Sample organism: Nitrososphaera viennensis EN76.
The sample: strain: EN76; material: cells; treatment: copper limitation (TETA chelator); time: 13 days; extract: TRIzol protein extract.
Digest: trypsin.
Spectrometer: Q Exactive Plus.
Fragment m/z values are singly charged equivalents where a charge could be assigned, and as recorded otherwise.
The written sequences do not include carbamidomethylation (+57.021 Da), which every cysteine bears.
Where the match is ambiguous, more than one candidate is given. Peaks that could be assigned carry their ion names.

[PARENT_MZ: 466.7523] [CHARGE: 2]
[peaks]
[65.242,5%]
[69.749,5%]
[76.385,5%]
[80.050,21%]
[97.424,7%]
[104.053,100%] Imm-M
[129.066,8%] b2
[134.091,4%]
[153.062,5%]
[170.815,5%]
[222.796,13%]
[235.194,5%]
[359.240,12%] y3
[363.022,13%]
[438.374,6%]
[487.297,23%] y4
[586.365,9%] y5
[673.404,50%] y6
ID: AGMSVQALR, almost certain
Formula: C38H69N13O12S | Monoisotopic mass: 931.4909 Da | Precursor mass error: -1.0 ppm | Cleavages seen: 5 of 8 | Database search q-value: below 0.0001 | Protein: Glutamate dehydrogenase (gdhA, A0A060HPJ2) | Residues: 252-260 | Order not fixed by the main ion series: A1-G2, A7-R9